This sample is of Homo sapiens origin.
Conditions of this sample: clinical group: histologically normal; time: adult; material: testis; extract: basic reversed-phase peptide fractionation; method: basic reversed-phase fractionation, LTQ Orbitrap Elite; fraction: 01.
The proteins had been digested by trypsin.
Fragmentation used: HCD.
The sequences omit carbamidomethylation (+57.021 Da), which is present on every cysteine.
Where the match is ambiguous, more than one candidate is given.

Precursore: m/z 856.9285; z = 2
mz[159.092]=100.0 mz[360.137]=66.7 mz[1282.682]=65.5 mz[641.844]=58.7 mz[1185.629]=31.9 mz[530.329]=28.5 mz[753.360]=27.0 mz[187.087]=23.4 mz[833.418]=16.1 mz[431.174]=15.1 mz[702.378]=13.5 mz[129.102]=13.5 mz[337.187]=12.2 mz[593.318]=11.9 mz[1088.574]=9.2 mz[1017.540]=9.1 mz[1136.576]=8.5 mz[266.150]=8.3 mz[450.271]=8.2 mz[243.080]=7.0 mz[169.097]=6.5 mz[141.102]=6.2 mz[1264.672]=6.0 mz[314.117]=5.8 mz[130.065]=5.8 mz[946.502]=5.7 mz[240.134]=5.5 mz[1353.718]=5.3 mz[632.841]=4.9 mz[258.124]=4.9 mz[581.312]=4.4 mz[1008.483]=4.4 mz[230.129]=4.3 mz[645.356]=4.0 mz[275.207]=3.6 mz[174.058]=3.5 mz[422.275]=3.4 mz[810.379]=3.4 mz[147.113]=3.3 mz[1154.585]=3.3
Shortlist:
* [+42.0106]-MWAPPAAIMGDGPTKK - 0.99
Modified residues: acetylation on the N-terminus
Molecular formula: C77H121N19O21S2
Calculated monoisotopic mass: 1711.8426 Da
Error: -0.1 ppm
Intensity explained: 85%
Bond coverage: 13 of 15
Taxon: Homo sapiens
Precursor neutral mass: 1711.842 Da
Stretches of unproven order: G12-T14
Peak identities: y1 (147.11), y2 (275.21), y5 (530.33), y6 (645.36), y7 (702.38), y8 (833.42), y9 (946.50), y10 (1017.54), y11 (1088.57), y12 (1185.63), y12++ (593.32), y13 (1282.68), y13++ (641.84), y14 (1353.72), b1 (174.06), b2 (360.14), b3 (431.17), y1-H2O (129.10), y13-H2O (1264.67), y13-H2O++ (632.84), int AP-CO (141.10), int AP (169.10), int WA-CO (230.13), int PAA (240.13), int WA (258.12), int APP (266.15), int APPA (337.19), int PPAAI (450.27), int PPAAIM (581.31), W immonium (159.09)